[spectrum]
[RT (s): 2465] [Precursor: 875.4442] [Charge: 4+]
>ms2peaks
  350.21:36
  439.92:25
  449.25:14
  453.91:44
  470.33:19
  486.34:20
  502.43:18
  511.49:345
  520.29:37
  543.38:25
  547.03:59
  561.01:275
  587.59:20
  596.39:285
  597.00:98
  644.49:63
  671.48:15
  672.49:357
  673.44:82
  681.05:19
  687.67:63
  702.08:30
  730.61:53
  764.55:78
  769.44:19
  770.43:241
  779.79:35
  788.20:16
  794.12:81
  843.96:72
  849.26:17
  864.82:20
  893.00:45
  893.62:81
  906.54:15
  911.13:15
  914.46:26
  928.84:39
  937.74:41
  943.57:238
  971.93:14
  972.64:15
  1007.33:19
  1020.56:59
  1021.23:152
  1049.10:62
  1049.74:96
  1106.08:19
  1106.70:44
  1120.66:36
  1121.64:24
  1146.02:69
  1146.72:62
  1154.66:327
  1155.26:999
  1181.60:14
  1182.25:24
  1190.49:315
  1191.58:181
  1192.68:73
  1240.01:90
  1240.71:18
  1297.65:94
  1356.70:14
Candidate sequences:
1) (+229.16)-GAQGEPHDVAPNGPSAGGLAIPQSSSSSSRPPTR (confident, 99%)
Modifications: a TMT 6/10/11-plex tag on the N-terminus; Elemental formula: C143[13C]4H237N46[15N]O52; Calculated mass: 3497.7450 Da; Matched intensity: 49%; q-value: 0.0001; Protein: Serine/threonine-protein kinase PAK 4 (PAK4, O96013); Protein's organism: Homo sapiens; Observed mass: 3497.748 Da; Stretches of unproven order: G1-G4, P6-H7, P11-N12, P14-A16, G17-R34
Fragment ions:
893.00,y18++
1020.56,y21++ +PSA
1049.10,y22++ +G
1154.66,y24++ +PN
1190.49,y25++ +A
794.12,y25+++
1240.01,y26++ +V
943.57,y29+++ +PHD
543.38,b4
672.49,b5 +E
453.91,b7++ +PH
511.49,b8++ +D
1120.66,b9 +V
561.01,b9++
596.39,b10++ +A
702.08,b12++ +PN
730.61,b13++ +G
1297.65,y27++ or b26-H2O++
673.44,b5 isotope
1121.64,b9 isotope

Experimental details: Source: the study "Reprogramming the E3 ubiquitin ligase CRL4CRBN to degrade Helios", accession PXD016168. This sample is of Homo sapiens origin. Sample conditions: run type: fraction series; strain: Jurkat; material: cells; health: T-cell acute lymphoblastic leukemia cell line; time: 4 hours; tmt channels: vehicle (DMSO) x3, ALV1 1 µM, ALV2 1 µM; fraction: 11. The protease used was trypsin. The mass spectrometer used was Orbitrap Fusion Lumos, with CID as the fragmentation method. MS2 resolution: low (0.5 m/z tolerance).